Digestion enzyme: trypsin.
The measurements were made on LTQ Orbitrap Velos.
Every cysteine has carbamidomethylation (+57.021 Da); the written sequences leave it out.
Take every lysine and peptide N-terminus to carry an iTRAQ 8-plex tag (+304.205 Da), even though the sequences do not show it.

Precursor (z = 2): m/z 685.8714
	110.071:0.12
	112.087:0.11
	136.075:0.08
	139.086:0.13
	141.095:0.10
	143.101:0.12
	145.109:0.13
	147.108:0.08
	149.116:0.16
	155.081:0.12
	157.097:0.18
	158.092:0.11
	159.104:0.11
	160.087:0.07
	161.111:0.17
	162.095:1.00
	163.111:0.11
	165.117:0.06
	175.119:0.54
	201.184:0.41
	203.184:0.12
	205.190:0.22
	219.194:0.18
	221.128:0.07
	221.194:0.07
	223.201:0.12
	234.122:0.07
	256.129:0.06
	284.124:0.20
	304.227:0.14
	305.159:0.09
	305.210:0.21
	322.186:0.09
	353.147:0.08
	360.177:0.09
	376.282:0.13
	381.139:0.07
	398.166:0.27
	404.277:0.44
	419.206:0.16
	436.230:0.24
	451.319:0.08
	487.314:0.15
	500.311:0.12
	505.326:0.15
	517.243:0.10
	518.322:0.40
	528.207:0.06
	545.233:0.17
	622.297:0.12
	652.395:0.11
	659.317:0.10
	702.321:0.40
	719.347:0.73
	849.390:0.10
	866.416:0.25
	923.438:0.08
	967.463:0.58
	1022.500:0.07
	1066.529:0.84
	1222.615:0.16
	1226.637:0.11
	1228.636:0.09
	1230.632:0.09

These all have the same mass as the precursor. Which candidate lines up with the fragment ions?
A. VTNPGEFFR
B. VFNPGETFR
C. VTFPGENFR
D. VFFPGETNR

The peptide is VTFPGENFR (C). Matched b and y ions: 6 for A, 5 for B, 11 for C and 3 for D.

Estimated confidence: 99%
Ion assignments:
immonium R-NH3 112.087
y1-NH3 158.092
y1 175.119
internal-PGE 284.124
y2-NH3 305.159
tag ion 305.210
y2 322.186
y6 2+ 360.177
a1 376.282
internal-PGEN 398.166
b1 404.277
y3-NH3 419.206
y3 436.230
b2-H2O 487.314
b2 505.326
internal-PGENF 545.233
y5 622.297
b3 652.395
y6-NH3 702.321
y6 719.347
y7-NH3 849.390
y7 866.416
y8 967.463